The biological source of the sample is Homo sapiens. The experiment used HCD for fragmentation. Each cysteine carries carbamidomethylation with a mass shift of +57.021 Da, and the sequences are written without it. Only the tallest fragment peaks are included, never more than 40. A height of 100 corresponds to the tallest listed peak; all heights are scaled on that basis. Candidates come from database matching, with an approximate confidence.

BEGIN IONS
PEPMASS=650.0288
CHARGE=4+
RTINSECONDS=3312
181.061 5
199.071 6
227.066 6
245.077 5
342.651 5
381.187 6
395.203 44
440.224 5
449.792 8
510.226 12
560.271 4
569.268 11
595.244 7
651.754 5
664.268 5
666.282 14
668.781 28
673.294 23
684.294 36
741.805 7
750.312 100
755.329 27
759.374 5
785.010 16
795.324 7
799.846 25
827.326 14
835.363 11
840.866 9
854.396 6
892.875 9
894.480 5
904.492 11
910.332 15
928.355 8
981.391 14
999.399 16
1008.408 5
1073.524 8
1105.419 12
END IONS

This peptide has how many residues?
22 residues.

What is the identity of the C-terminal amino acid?
Arginine (R)

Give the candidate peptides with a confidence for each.
EDPRDAEDAVYGRDGYDYDGYR, probability 99%

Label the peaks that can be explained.
227.066 is b2-H2O; 245.077 is b2; 342.651 is b6 2+; 395.203 is y3; 440.224 is internal PRDA; 510.226 is y4; 569.268 is internal PRDAE; 595.244 is b5-H2O; 666.282 is b6-H2O; 668.781 is y11 2+; 673.294 is y5; 684.294 is b6; 741.805 is y12-NH3 2+; 750.312 is y12 2+; 785.010 is y20 3+; 795.324 is b7-H2O; 799.846 is y13 2+; 835.363 is y14 2+; 892.875 is y15 2+; 928.355 is b8; 981.391 is b9-H2O; 999.399 is b9; 1008.408 is y8; 1105.419 is y9-H2O

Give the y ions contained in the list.
y3, y4, y5, y8, y11, y12, y13, y14, y15 and y20.

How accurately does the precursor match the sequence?
The expected m/z is 650.0257, making the error +4.7 ppm.

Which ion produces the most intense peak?
m/z 750.312 is due to y12 2+, that is, the last 12 residues (YGRDGYDYDGYR), charge 2+.

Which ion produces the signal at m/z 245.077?
Assignment for m/z 245.077: b2, i.e. the first 2 residues (ED), charge 1+.